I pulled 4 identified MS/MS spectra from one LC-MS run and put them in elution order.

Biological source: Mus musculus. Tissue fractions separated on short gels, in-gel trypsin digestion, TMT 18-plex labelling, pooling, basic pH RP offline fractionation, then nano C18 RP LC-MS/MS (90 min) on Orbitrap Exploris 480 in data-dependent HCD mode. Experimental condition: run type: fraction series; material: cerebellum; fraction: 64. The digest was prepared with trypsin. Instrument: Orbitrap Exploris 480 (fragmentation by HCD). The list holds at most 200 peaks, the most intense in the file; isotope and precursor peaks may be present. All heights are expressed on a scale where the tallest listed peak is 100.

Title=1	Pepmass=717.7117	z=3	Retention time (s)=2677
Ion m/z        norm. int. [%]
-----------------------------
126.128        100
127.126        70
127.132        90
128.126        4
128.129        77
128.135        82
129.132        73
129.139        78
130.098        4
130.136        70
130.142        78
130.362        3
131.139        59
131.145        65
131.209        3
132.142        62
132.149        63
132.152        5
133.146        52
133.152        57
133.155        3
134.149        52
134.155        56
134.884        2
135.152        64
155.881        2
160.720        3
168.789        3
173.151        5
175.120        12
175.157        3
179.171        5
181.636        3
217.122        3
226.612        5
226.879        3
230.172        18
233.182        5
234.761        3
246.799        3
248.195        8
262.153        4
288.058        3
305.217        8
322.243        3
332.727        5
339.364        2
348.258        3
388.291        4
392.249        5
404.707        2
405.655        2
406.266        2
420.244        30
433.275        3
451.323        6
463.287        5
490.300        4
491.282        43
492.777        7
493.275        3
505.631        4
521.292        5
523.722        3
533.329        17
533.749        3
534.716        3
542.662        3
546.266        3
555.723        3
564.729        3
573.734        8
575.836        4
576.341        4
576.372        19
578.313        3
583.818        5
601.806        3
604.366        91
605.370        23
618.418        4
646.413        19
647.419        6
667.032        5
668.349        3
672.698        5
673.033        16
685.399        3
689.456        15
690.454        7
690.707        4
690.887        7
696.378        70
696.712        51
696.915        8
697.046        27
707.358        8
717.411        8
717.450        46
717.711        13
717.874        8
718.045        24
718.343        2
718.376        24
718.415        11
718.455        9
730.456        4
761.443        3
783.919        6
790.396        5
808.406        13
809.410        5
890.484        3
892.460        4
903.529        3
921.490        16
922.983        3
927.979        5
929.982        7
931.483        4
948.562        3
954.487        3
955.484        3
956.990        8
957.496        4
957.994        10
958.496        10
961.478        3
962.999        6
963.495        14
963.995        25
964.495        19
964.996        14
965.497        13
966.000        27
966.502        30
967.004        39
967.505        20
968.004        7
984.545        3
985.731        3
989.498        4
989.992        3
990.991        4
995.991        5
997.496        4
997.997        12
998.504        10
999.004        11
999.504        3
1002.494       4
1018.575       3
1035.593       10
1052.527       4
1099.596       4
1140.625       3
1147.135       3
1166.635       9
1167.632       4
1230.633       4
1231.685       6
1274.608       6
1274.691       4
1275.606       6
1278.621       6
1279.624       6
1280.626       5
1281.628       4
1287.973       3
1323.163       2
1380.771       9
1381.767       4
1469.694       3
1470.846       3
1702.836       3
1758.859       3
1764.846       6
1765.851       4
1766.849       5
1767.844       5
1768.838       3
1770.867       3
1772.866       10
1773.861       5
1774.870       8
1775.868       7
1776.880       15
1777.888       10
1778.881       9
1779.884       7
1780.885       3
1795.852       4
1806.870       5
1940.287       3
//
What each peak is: y1 +R 175.12, y3^2 +GK[TMTpro] 332.73, y7 1099.60, y8 +M 1230.63, b1 +[TMTpro]-S 392.25, b2 +E 521.29, b3 +G 578.31, b4 +E 707.36, b5 +T 808.41, b6 +I 921.49, b7 +M 1052.53, y6-64 948.56, y7-64 1035.59, y8-64 1166.64, y10-64 1380.77, b5-18 790.40, precursor-64^3 696.38, precursor^3 717.71, cleaved tag 305.22, reporter 126.13, reporter 127.13, reporter 127.13, reporter 128.13, reporter 128.13, reporter 128.14, reporter 129.13, reporter 129.14, reporter 130.14, reporter 130.14, reporter 131.14, reporter 131.15, reporter 132.14, reporter 132.15, reporter 132.15, reporter 133.15, reporter 133.15, reporter 133.16, reporter 134.15, reporter 134.16, reporter 135.15, precursor-64^3 iso1 696.71, precursor-64^3 iso2 697.05, precursor^3 iso1 718.05, precursor^3 iso2 718.38, b5 iso1 809.41, y8-64 iso1 1167.63, y10-64 iso1 1381.77
Proposed peptides:
1. [TMTpro]-SEGETIMSSNM[Oxidation]GK[TMTpro]R, probability 0.90

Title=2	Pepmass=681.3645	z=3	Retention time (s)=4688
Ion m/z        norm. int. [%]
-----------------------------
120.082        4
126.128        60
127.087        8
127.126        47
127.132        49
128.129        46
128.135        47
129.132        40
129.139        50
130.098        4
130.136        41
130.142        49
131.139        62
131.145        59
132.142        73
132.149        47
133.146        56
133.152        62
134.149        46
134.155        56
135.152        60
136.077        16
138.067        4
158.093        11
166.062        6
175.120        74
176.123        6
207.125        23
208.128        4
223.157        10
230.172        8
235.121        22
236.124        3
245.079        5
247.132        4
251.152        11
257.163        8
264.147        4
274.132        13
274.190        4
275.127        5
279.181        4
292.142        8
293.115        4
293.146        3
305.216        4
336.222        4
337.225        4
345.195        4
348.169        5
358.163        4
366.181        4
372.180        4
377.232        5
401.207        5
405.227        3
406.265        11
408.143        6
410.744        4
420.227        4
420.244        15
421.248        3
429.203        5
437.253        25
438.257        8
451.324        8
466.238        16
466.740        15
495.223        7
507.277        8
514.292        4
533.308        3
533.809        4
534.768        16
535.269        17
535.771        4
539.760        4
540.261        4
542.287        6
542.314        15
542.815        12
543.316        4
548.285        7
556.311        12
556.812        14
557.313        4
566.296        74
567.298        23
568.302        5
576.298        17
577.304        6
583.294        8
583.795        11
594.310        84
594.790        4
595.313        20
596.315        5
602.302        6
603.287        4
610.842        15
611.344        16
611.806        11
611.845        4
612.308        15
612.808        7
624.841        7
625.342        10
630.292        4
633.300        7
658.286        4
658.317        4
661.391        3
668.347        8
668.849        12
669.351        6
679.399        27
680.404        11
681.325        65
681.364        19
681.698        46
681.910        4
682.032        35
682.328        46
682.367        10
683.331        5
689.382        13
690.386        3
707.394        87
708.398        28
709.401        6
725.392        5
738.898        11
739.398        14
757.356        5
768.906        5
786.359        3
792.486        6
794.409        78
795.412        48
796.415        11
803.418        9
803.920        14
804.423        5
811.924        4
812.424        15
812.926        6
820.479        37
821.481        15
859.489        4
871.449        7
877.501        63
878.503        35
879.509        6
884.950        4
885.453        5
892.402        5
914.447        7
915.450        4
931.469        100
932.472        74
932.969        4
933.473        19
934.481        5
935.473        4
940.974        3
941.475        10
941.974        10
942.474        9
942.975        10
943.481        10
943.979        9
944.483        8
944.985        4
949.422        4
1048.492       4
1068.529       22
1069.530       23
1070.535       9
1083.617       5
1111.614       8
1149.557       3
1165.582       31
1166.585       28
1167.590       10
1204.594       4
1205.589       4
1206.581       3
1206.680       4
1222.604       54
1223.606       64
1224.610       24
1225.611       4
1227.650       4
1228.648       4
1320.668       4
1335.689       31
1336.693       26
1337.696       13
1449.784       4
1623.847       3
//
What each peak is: y1 +R 175.12, y2 +V 274.19, y3 +Y 437.25, y4 +E 566.30, y6 +LD 794.41, y7 +H 931.47, y7^2 466.24, y8 +H 1068.53, y8^2 534.77, y9 +P 1165.58, y9^2 583.29, y10 +G 1222.60, y10^2 611.81, y11 +L 1335.69, y11^2 668.35, y14^2 +SSI 811.92, b1 +[TMTpro]-D 420.24, b2 +S 507.28, b3 +S 594.31, b4 +I 707.39, b5 +L 820.48, b6 +G 877.50, b8 +PH 1111.61, b8^2 556.31, b9^2 +H 624.84, b11^2 +LD 738.90, b12^2 +E 803.42, b13^2 +Y 884.95, y1-17 158.09, y2-17 257.16, y3-17 420.23, y4-18 548.29, y7-17 914.45, y10-18 1204.59, y10-17^2 603.29, b3-18 576.30, b4-18 689.38, b6-18 859.49, a4 679.40, a5 792.49, a8 1083.62, precursor^3 681.36, int(PH-28) 207.13, int(HL-28) 223.16, int(PH) 235.12, int(DE) 245.08, int(HH-28) 247.13, int(HL) 251.15, int(HH) 275.13, int(GPH) 292.14, int(EY) 293.12, int(LDE) 358.16, int(HLD) 366.18, int(PHH) 372.18, int(LGPH) 405.23, int(DEY) 408.14, int(GPHH) 429.20, int(HLDE) 495.22, Imm-Y 136.08, cleaved tag 305.22, reporter 126.13, reporter 127.13, reporter 127.13, reporter 128.13, reporter 128.14, reporter 129.13, reporter 129.14, reporter 130.14, reporter 130.14, reporter 131.14, reporter 131.15, reporter 132.14, reporter 132.15, reporter 133.15, reporter 133.15, reporter 134.15, reporter 134.16, reporter 135.15, y1 iso1 176.12, int(PH-28) iso1 208.13, int(PH) iso1 236.12, int(GPH) iso1 293.15, b1 iso1 421.25, y3 iso1 438.26, y7^2 iso1 466.74, y8^2 iso1 535.27, y8^2 iso2 535.77, b8^2 iso1 556.81, b8^2 iso2 557.31, y4 iso1 567.30, y4 iso2 568.30, b3-18 iso1 577.30, y9^2 iso1 583.80, b3 iso1 595.31, b3 iso2 596.32, y10^2 iso1 612.31, y10^2 iso2 612.81, b9^2 iso1 625.34, y11^2 iso1 668.85, y11^2 iso2 669.35, a4 iso1 680.40, precursor^3 iso1 681.70, precursor^3 iso2 682.03, precursor^3 iso3 682.37, b4-18 iso1 690.39, b4 iso1 708.40, b4 iso2 709.40, b11^2 iso1 739.40, y6 iso1 795.41, y6 iso2 796.42, b12^2 iso1 803.92, b12^2 iso2 804.42, b5 iso1 821.48, b6 iso1 878.50, b6 iso2 879.51, b13^2 iso1 885.45, y7-17 iso1 915.45, y7 iso1 932.47, y7 iso2 933.47, y7 iso3 934.48, y8 iso1 1069.53, y8 iso2 1070.54, y9 iso1 1166.59, y9 iso2 1167.59, y10-18 iso1 1205.59, y10 iso1 1223.61, y10 iso2 1224.61, y10 iso3 1225.61, y11 iso1 1336.69, y11 iso2 1337.70
Proposed peptides:
1. [TMTpro]-DSSILGPHHLDEYVR, probability 0.99

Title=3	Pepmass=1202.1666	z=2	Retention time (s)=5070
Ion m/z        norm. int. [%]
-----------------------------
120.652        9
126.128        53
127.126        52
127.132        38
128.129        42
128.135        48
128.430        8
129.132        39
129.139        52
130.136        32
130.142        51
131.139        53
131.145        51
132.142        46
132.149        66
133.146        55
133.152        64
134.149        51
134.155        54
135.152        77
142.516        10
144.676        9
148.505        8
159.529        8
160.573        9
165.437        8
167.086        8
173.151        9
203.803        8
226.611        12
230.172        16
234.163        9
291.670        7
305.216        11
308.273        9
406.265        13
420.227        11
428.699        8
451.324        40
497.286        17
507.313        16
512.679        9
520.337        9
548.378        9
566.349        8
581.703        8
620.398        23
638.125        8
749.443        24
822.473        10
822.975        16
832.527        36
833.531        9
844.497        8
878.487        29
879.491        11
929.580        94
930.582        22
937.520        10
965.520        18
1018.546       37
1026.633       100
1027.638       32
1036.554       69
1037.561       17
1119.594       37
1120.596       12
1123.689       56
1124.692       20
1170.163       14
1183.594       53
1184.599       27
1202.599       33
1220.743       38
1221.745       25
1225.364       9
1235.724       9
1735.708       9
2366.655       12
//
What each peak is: y1 +K[TMTpro] 451.32, y5 832.53, y6 +P 929.58, y7 +P 1026.63, y8 +P 1123.69, y9 +P 1220.74, b1 +[TMTpro]-T 406.27, b2 +T 507.31, b3 +I 620.40, b4 +E 749.44, b5 +E 878.49, b6 +S 965.52, b7 +A 1036.55, b8 +M[Oxidation] 1183.59, b7-18 1018.55, b8-64 1119.59, a6 937.52, precursor-64^2 1170.16, int(PPPQ) 420.23, cleaved tag 305.22, reporter 126.13, reporter 127.13, reporter 127.13, reporter 128.13, reporter 128.14, reporter 129.13, reporter 129.14, reporter 130.14, reporter 130.14, reporter 131.14, reporter 131.15, reporter 132.14, reporter 132.15, reporter 133.15, reporter 133.15, reporter 134.15, reporter 134.16, reporter 135.15, y5 iso1 833.53, b5 iso1 879.49, y6 iso1 930.58, y7 iso1 1027.64, b7 iso1 1037.56, b8-64 iso1 1120.60, y8 iso1 1124.69, b8 iso1 1184.60, y9 iso1 1221.75
Proposed peptides:
1. [TMTpro]-TTIEESAM[Oxidation]PPPPPQGVK[TMTpro], probability 0.99

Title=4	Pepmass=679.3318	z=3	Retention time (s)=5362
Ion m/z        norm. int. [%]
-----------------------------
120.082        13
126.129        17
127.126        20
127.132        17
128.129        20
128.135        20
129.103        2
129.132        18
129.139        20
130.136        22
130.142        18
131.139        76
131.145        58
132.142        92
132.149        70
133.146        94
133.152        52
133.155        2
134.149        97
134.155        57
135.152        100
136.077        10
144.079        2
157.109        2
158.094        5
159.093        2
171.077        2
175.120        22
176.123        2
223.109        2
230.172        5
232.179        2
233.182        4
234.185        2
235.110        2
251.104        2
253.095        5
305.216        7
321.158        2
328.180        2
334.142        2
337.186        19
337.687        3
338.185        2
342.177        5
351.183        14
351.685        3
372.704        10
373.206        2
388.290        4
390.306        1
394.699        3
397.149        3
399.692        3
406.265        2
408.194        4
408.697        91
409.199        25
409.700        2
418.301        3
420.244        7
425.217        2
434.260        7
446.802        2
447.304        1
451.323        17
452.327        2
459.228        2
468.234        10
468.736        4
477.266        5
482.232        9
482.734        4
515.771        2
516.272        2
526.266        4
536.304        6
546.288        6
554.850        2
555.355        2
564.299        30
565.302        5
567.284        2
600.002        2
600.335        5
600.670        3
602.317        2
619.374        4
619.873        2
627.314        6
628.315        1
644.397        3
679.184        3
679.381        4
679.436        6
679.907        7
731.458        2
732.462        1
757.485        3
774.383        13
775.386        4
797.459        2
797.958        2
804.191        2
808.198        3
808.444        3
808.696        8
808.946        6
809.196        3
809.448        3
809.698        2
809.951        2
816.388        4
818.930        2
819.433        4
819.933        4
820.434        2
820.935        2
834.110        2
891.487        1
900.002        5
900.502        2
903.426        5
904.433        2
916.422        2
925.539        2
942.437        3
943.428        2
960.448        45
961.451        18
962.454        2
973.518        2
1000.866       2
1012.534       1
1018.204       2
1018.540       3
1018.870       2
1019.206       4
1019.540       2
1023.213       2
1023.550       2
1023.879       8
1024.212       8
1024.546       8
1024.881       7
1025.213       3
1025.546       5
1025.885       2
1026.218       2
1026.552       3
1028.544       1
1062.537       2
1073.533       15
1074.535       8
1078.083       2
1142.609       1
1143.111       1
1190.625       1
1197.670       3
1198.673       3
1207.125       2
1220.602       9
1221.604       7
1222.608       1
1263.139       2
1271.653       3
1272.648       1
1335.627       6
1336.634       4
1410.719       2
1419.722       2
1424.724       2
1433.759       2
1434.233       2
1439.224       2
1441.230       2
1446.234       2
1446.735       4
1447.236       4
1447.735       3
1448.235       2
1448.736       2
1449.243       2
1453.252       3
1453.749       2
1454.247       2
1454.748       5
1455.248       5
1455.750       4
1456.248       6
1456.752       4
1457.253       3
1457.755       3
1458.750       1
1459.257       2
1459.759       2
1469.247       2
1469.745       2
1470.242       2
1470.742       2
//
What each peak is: y1 +R 175.12, y3 +SY 425.22, y4 +T 526.27, y5 +T 627.31, y6 +F 774.38, y7 +E 903.43, y8 +G 960.45, y9 +I 1073.53, y10 +F 1220.60, y11 +D 1335.63, b1 +[TMTpro]-D 420.24, b2 +G 477.27, b3 +S 564.30, b4^2 +H 351.18, b5 +D 816.39, b5^2 408.70, b6^2 +F 482.23, b8^2 +IG 567.28, y1-18 157.11, y1-17 158.09, y2-17 321.16, y3-17 408.19, y8-18 942.44, y8-17 943.43, b3-18 546.29, b4-18^2 342.18, b5-18^2 399.69, a3 536.30, int(SY-28) 223.11, int(SY) 251.10, int(HD) 253.10, int(GEF) 334.14, int(GSHD) 397.15, Imm-F 120.08, Imm-Y 136.08, cleaved tag 305.22, reporter 126.13, reporter 127.13, reporter 127.13, reporter 128.13, reporter 128.14, reporter 129.13, reporter 129.14, reporter 130.14, reporter 130.14, reporter 131.14, reporter 131.15, reporter 132.14, reporter 132.15, reporter 133.15, reporter 133.15, reporter 133.16, reporter 134.15, reporter 134.16, reporter 135.15, y1 iso1 176.12, b4^2 iso1 351.69, b5^2 iso1 409.20, b5^2 iso2 409.70, b6^2 iso1 482.73, b3 iso1 565.30, y5 iso1 628.32, y6 iso1 775.39, y7 iso1 904.43, y8 iso1 961.45, y8 iso2 962.45, y9 iso1 1074.54, y10 iso1 1221.60, y10 iso2 1222.61, y11 iso1 1336.63
Proposed peptides:
1. [TMTpro]-DGSHDFIGEFTTSYR, probability 0.99